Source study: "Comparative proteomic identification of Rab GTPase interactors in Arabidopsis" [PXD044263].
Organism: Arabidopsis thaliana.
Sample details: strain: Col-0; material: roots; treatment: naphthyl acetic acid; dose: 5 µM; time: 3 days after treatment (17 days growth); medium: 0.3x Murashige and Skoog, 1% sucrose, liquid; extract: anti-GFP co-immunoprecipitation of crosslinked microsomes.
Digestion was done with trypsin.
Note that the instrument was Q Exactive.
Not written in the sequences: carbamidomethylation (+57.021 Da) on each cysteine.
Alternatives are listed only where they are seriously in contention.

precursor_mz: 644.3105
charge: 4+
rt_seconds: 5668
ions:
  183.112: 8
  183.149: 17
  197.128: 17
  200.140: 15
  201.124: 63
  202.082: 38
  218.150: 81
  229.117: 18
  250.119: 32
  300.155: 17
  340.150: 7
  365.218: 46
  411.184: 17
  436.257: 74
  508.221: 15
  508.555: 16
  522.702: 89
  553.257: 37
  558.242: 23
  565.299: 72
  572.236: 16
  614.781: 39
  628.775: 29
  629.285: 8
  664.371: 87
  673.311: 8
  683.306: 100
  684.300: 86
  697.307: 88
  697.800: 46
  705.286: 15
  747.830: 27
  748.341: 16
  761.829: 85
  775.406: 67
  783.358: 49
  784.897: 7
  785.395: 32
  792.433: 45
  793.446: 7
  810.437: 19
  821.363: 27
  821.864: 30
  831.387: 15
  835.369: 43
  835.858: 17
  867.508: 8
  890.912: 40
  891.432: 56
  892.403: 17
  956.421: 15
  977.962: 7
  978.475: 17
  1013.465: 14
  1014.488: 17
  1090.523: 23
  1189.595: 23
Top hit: LSNYAASSPDVLHEFLQVEAFAK plus a calcium ion in place of two protons (+37.947 Da), site not determined (90%)
Precursor neutral mass: 2573.213 Da
Labelled peaks: 218.150 is y2, 365.218 is y3, 183.112 is y3^2, 436.257 is y4, 565.299 is y5, 664.371 is y6, 792.433 is y7, 977.962 is y17^2, 1013.465 is y18^2, 201.124 is b2, 891.432 is b9, 697.307 is b13^2, 761.829 is b14^2, 835.369 is b15^2, 200.140 is y2-18, 775.406 is y7-17, 202.082 is int(SN), 229.117 is int(VE), 300.155 is int(VEA)